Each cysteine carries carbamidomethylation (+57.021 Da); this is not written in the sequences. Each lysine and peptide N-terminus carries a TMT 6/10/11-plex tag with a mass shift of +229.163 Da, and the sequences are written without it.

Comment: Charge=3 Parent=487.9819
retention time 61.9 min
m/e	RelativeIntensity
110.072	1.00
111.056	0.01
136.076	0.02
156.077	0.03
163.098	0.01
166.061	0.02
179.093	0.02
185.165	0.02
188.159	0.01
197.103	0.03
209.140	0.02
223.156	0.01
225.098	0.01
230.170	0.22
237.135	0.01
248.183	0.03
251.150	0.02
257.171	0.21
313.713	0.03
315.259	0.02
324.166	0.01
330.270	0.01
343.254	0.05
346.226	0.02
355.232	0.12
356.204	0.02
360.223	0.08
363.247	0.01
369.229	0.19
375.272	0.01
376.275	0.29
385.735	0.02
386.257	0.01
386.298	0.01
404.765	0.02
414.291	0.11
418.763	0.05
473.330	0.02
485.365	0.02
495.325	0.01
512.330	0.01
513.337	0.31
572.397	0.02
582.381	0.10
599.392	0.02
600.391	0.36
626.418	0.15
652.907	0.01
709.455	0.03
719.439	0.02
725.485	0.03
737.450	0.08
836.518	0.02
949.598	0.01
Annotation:
376.275  y1
513.337  y2
257.171  y2^2+
626.418  y3
313.713  y3^2+
725.485  y4
363.247  y4^2+
343.254  b1
414.291  b2
600.391  b4
737.450  b5
369.229  b5^2+
836.518  b6
418.763  b6^2+
949.598  b7
495.325  y2-18
582.381  b4-18
719.439  b5-18
360.223  b5-18^2+
315.259  a1
386.298  a2
485.365  a3
572.397  a4
709.455  a5
197.103  internal SH-28
209.140  internal HV-28
223.156  internal IH-28
225.098  internal SH
237.135  internal HV
251.150  internal IH
324.166  internal VSH
110.072  imm(H)
230.170  cleaved tag
Peptide call: LAVSHVIHK, 0.99
Modifications: only the fixed ones; Calculated monoisotopic mass: 1460.9233 Da; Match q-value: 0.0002; Observed mass: 1460.924 Da; Order not fixed by the main ion series: V3-S4

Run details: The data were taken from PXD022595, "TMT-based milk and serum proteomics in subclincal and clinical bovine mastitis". Species: Bos taurus. Protease: trypsin. The instrument was Q Exactive.